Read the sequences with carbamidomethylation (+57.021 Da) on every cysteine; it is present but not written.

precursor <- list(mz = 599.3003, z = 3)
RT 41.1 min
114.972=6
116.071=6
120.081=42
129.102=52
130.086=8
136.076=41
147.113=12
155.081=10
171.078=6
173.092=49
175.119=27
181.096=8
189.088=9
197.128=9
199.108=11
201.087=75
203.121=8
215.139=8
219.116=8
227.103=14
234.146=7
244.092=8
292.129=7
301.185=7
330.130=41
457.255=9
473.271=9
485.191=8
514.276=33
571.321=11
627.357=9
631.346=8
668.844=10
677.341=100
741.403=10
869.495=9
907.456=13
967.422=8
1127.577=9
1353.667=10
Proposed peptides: {"AEEIPEEEKNLGPNAR": 0.99}
Mass error: +2.4 ppm | Explained intensity: 58% | Backbone bonds with an ion: 10 of 15 | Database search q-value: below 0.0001 | From protein: ubiquitinyl hydrolase 1 (A0A3Q7J0R2) | Measured neutral mass: 1794.879 Da | Order not fixed by the main ion series: A1-E2, P5-E6, P13-A15
Annotation:
* 155.081 = int(GP)
* 173.092 = a2
* 175.119 = y1
* 199.108 = int(PE-CO)
* 201.087 = b2
* 227.103 = int(PE)
* 330.130 = b3
* 457.255 = y4
* 485.191 = int(PEEE)
* 514.276 = y5
* 627.357 = y6
* 677.341 = y12²⁺
* 741.403 = y7
* 869.495 = y8
* 1127.577 = y10
* 1353.667 = y12

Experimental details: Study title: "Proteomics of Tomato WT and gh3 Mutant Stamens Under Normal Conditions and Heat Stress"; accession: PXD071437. Organism of origin: Solanum lycopersicum. Experimental condition: strain: Micro-Tom; material: stamens from 10 mm floral buds. The peptides result from digestion with trypsin. The instrument in this experiment was Q Exactive.